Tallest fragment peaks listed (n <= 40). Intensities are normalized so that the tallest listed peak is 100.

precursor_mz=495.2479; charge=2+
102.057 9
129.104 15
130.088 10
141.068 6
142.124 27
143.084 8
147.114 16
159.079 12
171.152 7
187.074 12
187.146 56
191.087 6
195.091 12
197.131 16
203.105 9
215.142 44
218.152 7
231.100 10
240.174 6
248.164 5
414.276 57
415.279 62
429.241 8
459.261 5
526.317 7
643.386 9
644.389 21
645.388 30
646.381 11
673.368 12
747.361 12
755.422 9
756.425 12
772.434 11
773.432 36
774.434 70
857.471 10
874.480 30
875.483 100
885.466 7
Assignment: IEDGDIEAK, probability 0.90
Mods: none; Mass error: +10.0 ppm; Matched intensity: 12%; Protein match: RNA polymerase sigma factor SigA (rpoD, A0AB35G0F0); Position in protein: 184-192; Protein's organism: Leuconostoc gelidum; Precursor neutral mass: 988.481 Da; Order taken from the database: I1-E2, D3-E7
Fragment matches: imm E 102.057, y1-17 130.088, y1 147.114, a2 215.142, y2 218.152, y7 747.361

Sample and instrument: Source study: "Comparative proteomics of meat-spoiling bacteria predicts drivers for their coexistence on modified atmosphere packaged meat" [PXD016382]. Conditions of this sample: material: bacterial cells; medium: meat simulation medium; time: exponential growth phase. Proteolysis: trypsin. Recorded with HCD fragmentation (instrument: Q Exactive HF-X).